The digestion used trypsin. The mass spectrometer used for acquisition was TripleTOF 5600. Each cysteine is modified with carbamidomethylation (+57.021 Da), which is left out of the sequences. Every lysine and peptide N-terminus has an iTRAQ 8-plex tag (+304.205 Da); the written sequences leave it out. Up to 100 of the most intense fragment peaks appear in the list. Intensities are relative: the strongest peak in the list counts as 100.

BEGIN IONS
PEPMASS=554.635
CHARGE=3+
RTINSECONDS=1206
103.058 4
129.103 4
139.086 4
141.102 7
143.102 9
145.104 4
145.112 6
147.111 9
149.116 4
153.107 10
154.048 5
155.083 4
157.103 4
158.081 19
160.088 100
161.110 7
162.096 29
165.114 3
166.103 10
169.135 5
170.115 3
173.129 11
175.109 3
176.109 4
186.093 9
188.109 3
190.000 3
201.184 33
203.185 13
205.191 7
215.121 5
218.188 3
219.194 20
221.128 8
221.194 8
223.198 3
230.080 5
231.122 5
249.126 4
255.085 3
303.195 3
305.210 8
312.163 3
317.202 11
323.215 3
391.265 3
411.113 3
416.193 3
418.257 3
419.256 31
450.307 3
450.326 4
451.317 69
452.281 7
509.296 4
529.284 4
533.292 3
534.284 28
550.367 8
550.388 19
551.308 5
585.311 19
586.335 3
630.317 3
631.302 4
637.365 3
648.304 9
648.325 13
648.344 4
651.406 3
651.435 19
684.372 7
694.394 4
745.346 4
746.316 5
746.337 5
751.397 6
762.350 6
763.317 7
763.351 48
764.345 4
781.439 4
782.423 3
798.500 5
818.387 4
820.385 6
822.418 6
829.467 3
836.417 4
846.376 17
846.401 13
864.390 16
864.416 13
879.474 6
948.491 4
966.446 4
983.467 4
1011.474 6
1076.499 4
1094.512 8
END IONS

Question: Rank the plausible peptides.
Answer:
- NDNDTFTVK: 0.99

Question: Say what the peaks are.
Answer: 391.27 (a1), 419.26 (b1), 451.32 (y1), 534.28 (b2), 550.39 (y2), 630.32 (b3-H2O), 631.30 (b3-NH3), 648.33 (b3), 651.44 (y3), 745.35 (b4-H2O), 746.32 (b4-NH3), 763.35 (b4), 798.50 (y4), 846.40 (b5-H2O), 864.39 (b5), 983.47 (a6), 1011.47 (b6), 1094.51 (b7-H2O)

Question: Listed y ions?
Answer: y1, y2, y3 and y4.

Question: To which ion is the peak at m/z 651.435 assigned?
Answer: The peak at m/z 651.435 is y3: the last 3 residues (TVK), charge 1+.